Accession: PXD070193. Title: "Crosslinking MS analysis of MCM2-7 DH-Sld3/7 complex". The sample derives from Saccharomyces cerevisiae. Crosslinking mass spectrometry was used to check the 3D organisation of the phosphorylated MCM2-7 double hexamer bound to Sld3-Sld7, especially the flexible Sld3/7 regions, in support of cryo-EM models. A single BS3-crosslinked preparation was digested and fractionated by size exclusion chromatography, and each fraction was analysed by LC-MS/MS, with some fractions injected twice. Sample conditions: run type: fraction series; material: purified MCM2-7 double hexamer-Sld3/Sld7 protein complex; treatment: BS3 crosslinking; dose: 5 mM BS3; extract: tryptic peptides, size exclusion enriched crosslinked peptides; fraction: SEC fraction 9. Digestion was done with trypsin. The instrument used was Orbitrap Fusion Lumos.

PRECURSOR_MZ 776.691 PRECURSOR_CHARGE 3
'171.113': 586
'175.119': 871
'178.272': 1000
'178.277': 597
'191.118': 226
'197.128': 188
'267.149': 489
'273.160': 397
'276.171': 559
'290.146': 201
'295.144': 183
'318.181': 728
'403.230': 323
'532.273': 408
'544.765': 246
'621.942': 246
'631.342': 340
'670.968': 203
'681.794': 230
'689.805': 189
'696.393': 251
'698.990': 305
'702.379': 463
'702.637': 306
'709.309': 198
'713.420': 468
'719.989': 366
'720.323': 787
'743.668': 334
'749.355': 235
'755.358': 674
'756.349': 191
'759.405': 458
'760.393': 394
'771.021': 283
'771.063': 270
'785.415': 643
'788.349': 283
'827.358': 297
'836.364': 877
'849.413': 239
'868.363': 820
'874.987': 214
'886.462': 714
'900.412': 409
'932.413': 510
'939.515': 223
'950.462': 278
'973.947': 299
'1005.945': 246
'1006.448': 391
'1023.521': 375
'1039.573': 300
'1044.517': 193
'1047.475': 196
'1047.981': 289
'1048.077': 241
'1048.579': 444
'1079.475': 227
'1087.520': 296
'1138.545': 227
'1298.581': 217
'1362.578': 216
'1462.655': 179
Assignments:
| m/z | ion |
|---|---|
| 175.119 | y1 |
| 290.146 | y2 |
| 403.230 | y3 |
| 532.273 | y4 |
| 631.342 | y5 |
| 702.379 | y6 |
| 849.413 | y7 |
| 950.462 | y8 |
| 1087.520 | y9 |
| 1362.578 | y11 |
| 681.794 | y11²⁺ |
| 788.349 | y13²⁺ |
| 868.363 | y14²⁺ |
| 932.413 | y15²⁺ |
| 1005.945 | y16²⁺ |
| 670.968 | y16³⁺ |
| 1079.475 | y17²⁺ |
| 719.989 | y17³⁺ |
| 743.668 | y18³⁺ |
| 171.113 | b2 |
| 318.181 | b3 |
| 689.805 | b11²⁺ |
| 785.415 | y7-CH4SO |
| 886.462 | y8-CH4SO |
| 1023.521 | y9-CH4SO |
| 1138.545 | y10-CH4SO |
| 1298.581 | y11-CH4SO |
| 756.349 | y13-CH4SO²⁺ |
| 836.364 | y14-CH4SO²⁺ |
| 900.412 | y15-CH4SO²⁺ |
| 973.947 | y16-CH4SO²⁺ |
| 1047.475 | y17-CH4SO²⁺ |
| 755.358 | precursor-CH4SO³⁺ |
| 771.021 | precursor-NH3³⁺ |
| 720.323 | y17³⁺ iso1 |
| 1006.448 | y16²⁺ iso1 |
| 1047.981 | y17-CH4SO²⁺ iso1 |
Peptide: VAFFKC(cam)NVC(cam)DHTM(ox)AVEIDR [firm]
Modified residues: carbamidomethylation on C6, carbamidomethylation on C9 and oxidation on M13; Elemental formula: C99H154N28O31S3; Bonds covered: 16 of 18; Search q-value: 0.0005; Source protein: DNA replication licensing factor MCM4 (MCM4, P30665); Position in protein: 344-362; Organism: Saccharomyces cerevisiae; Neutral mass: 2327.051 Da; Order taken from the database: N7-V8, C9-D10